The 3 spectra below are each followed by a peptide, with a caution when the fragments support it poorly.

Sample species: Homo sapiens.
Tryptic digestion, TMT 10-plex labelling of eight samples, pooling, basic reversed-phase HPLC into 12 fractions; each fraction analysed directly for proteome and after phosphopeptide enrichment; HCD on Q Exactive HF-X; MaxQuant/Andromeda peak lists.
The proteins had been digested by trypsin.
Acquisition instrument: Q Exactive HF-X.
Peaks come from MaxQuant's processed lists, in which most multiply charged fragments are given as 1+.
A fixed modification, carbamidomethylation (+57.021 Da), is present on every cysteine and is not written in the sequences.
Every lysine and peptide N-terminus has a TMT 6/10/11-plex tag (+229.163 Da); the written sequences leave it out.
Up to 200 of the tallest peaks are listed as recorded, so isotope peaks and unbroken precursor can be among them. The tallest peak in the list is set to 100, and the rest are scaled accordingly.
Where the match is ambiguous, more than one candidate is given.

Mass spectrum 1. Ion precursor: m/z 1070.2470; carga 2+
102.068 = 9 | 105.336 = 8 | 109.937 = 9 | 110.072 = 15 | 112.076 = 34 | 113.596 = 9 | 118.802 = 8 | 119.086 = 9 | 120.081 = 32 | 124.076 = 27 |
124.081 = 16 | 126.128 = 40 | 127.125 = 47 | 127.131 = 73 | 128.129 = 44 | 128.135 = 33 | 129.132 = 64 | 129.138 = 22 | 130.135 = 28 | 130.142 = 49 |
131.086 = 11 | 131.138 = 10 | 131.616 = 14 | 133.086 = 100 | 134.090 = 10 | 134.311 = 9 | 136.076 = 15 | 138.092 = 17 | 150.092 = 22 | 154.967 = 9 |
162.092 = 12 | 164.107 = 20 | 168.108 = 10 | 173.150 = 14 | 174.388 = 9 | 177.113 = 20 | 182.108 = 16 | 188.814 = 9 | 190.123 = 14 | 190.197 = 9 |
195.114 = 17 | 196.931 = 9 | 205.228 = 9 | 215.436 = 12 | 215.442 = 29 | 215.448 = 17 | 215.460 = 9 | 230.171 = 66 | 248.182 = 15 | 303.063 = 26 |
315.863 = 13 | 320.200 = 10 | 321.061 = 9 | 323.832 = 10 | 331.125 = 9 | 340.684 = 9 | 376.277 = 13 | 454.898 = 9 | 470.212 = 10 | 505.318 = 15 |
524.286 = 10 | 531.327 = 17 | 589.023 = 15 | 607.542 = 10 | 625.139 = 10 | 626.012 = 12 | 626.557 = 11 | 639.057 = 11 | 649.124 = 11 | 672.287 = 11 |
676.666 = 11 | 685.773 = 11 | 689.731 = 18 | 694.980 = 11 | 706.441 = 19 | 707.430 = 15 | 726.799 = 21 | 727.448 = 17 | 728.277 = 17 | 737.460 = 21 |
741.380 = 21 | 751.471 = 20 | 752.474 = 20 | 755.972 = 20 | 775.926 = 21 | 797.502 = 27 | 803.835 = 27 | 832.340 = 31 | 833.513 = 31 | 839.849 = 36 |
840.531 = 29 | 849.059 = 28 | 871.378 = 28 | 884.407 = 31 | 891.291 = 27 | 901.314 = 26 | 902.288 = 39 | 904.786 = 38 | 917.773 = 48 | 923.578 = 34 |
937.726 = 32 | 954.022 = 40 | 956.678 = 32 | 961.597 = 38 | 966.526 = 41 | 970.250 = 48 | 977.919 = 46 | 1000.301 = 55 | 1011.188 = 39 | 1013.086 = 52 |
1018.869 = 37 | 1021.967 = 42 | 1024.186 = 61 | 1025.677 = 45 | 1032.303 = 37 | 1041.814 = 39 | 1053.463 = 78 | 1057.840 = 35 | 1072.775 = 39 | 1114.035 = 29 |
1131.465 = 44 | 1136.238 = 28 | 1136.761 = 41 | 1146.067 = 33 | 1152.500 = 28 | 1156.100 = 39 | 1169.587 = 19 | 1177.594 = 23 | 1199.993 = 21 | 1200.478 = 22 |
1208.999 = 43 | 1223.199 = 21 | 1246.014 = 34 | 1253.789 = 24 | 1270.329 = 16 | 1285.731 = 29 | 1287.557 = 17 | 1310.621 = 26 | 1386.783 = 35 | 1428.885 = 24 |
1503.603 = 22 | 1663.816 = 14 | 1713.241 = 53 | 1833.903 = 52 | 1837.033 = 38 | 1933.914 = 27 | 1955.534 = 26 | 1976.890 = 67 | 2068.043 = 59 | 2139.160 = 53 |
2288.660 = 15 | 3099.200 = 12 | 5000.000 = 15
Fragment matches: -
Match: none found
Measured neutral mass: 2138.479 Da

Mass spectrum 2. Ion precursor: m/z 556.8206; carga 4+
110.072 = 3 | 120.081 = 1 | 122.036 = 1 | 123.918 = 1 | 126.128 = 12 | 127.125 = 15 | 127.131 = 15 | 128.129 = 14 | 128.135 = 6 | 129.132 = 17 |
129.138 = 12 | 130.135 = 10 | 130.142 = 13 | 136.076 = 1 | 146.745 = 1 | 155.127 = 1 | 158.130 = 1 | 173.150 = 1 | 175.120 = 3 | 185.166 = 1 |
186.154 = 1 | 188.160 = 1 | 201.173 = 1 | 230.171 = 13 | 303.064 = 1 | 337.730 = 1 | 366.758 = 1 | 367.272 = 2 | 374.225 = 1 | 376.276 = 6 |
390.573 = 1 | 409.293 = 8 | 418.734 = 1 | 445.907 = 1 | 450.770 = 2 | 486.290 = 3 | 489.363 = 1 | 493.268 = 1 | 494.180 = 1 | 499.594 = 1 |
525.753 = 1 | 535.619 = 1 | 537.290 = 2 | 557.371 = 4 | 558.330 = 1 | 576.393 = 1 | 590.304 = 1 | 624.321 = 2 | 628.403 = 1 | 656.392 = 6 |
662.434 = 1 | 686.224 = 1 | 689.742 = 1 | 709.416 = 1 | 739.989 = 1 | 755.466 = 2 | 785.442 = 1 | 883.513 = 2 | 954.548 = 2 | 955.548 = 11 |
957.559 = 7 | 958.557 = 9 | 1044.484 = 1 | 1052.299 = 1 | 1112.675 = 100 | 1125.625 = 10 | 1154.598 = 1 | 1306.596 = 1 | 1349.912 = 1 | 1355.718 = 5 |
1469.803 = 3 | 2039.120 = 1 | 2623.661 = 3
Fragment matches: -
Match: no confident match
Measured neutral mass: 2223.253 Da

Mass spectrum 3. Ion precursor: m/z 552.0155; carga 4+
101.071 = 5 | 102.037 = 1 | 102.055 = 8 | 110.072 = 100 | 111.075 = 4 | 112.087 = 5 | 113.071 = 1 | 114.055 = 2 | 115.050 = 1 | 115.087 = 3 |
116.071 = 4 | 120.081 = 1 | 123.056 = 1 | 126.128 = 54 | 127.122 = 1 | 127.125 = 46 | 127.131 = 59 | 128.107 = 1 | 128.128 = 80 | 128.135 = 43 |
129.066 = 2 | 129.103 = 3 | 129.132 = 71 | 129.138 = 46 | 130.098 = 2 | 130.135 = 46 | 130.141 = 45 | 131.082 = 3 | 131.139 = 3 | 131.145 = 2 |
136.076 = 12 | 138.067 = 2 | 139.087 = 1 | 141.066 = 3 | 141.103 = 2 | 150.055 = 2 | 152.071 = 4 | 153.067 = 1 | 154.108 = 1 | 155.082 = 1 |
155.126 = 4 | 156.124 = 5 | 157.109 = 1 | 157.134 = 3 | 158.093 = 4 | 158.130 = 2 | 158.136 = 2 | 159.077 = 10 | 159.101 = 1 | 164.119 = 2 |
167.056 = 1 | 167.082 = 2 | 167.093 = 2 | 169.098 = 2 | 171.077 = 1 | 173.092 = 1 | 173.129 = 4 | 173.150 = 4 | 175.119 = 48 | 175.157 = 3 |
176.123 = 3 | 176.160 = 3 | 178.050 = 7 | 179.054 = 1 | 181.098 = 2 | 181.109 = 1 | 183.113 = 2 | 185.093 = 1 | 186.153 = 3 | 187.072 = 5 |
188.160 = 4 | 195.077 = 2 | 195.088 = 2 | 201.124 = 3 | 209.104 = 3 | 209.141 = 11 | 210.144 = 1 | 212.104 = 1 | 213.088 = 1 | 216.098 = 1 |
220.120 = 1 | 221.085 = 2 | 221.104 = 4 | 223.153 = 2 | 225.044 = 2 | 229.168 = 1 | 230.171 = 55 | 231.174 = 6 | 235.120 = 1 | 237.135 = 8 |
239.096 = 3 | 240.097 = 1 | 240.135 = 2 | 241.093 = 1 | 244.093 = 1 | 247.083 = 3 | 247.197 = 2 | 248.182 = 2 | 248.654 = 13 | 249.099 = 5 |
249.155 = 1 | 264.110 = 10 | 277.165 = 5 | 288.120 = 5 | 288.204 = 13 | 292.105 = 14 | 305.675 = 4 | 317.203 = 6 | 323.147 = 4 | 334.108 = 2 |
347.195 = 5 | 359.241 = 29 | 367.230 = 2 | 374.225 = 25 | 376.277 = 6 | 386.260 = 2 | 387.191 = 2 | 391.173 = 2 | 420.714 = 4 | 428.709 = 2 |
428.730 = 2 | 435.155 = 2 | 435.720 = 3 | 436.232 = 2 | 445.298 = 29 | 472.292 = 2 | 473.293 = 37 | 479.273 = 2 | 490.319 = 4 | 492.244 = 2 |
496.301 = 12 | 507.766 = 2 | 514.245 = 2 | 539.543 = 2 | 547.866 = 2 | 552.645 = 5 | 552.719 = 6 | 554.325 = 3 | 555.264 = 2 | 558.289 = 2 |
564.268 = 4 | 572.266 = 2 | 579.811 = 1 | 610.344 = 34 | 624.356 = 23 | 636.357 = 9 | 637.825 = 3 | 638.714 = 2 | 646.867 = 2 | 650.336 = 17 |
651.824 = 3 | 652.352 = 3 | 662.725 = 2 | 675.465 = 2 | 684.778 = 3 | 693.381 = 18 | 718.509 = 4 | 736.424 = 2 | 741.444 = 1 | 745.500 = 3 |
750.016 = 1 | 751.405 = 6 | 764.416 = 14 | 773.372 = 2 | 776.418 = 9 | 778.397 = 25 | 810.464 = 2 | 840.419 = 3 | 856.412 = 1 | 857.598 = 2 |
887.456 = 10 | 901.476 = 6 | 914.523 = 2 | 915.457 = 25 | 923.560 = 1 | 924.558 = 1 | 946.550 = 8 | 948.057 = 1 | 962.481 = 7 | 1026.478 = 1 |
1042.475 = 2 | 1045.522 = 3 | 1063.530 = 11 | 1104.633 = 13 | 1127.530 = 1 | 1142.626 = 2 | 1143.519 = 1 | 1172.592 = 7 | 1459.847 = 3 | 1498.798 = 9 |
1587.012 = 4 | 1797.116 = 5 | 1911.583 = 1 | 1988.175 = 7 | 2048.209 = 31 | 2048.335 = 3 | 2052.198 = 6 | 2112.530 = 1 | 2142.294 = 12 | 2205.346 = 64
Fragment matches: -
Match: none found
Measured neutral mass: 2204.033 Da